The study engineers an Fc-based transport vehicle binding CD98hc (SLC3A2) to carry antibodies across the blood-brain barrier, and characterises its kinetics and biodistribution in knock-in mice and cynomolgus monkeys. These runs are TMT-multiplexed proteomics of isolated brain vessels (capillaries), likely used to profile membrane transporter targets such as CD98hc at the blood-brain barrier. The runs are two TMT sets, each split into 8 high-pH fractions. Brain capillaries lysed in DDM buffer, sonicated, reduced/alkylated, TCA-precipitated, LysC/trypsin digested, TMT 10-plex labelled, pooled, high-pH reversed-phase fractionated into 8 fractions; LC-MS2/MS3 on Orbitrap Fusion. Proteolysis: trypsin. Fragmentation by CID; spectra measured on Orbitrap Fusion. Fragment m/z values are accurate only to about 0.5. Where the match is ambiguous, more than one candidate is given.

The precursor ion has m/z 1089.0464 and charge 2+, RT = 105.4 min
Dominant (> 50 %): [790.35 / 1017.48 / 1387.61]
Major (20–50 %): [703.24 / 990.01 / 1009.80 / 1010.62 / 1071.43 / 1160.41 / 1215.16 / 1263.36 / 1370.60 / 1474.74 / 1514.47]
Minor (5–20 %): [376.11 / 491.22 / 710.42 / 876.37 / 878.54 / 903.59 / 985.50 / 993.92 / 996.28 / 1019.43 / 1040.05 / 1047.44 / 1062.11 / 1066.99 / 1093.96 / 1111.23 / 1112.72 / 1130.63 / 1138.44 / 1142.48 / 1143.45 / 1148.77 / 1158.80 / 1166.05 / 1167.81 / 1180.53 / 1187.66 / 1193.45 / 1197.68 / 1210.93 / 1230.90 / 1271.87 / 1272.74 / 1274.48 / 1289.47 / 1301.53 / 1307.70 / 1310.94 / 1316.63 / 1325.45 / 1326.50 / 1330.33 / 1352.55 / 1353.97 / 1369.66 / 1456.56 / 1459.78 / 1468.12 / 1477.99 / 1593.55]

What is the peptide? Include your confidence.
- VVAEGFDSANGINISPDDK[+229.1629] (99%)

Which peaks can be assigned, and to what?
ion	m/z
y1 +K[+229.1629]	376.11
y2 +D	491.22
y4 +PD	703.24
y5 +S	790.35
y6 +I	903.59
y7 +N	1017.48
y8 +I	1130.63
y9 +G	1187.66
y10 +N	1301.53
y12 +SA	1459.78
y17(2+)	990.01
b9	876.37
b11 +NG	1047.44
b12 +I	1160.41
b13 +N	1274.48
b14 +I	1387.61
b15 +S	1474.74
b12-18	1142.48
b14-18	1369.66
b14-17	1370.60
b15-18	1456.56

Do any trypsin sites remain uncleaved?
Zero.

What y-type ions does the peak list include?
y1, y2, y4, y5, y6, y7, y8, y9, y10, y12 and y17.

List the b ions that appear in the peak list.
b9, b11, b12, b13, b14 and b15.

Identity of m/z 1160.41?
The peak at m/z 1160.41 belongs to b12, i.e. the first 12 residues (VVAEGFDSANGI), charge 1+.